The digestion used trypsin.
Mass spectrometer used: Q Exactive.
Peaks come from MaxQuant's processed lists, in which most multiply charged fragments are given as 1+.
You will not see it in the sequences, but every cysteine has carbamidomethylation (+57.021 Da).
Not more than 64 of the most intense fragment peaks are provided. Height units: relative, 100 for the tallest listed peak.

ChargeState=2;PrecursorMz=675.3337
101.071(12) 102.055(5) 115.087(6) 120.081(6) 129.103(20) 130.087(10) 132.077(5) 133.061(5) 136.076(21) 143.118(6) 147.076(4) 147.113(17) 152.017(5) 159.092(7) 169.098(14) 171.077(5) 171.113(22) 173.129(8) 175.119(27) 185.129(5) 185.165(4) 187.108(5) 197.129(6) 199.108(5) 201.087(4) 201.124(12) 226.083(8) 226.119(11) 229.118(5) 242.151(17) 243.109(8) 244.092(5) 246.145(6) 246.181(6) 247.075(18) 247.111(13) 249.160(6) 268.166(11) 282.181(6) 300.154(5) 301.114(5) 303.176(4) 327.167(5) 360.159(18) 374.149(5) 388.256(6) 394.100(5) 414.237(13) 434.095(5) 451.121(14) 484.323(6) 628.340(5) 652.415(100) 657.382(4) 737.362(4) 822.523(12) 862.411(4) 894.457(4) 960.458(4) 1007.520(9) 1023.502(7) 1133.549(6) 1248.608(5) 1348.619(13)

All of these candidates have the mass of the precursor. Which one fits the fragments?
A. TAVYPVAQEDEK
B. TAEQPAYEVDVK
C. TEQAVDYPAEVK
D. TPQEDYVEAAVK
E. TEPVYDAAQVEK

Pick D, TPQEDYVEAAVK. Matched b and y ions by option: 3 for A, 3 for B, 3 for C, 8 for D and 2 for E.

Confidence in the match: almost certain, 99%
Matched peaks:
101.071 Imm-Q
102.055 Imm-E
129.103 y1-H2O
130.087 y1-NH3
136.076 Imm-Y
147.113 y1
171.113 a2
199.108 b2
246.181 y2
327.167 b3
388.256 y4
894.457 y8
1023.502 y9
1133.549 y10-H2O
1248.608 y11